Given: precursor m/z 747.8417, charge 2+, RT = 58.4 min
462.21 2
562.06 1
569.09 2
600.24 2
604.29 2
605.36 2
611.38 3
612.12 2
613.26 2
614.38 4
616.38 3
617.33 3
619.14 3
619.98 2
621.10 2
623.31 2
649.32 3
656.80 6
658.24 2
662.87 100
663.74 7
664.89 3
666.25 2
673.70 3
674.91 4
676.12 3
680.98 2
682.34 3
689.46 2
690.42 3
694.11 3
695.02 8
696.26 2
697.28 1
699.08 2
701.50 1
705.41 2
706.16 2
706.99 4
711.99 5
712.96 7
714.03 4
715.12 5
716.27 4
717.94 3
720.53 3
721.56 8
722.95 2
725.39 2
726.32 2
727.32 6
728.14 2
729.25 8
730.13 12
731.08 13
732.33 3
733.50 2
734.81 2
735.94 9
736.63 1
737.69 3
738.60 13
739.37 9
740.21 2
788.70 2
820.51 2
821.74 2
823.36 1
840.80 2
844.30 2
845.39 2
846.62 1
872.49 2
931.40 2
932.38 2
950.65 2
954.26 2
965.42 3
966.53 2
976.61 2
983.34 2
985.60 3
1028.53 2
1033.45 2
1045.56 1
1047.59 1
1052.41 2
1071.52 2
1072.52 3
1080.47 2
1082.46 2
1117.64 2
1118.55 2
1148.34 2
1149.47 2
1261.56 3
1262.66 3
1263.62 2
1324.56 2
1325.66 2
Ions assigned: 462.21 is y4, 658.24 is y6-H2O, 662.87 is y11²⁺, 690.42 is b6, 738.60 is precursor-H2O²⁺, 965.42 is y8, 966.53 is y8 isotope, 1080.47 is y9, 1261.56 is b11, 1262.66 is b11 isotope
Ranked matches:
1. GLPFDC[+57.0215]EDVDISK [almost certain]
Modifications: carbamidomethylation on C6
Bonds covered: 6 of 12
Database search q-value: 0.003
Precursor neutral mass: 1493.669 Da
Order taken from the database: G1-L2, P3-F4, E7-V9, D10-I11, S12-K13

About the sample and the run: Digest: trypsin. Fragmentation was done with CID. Fragment m/z values are accurate only to about 0.5.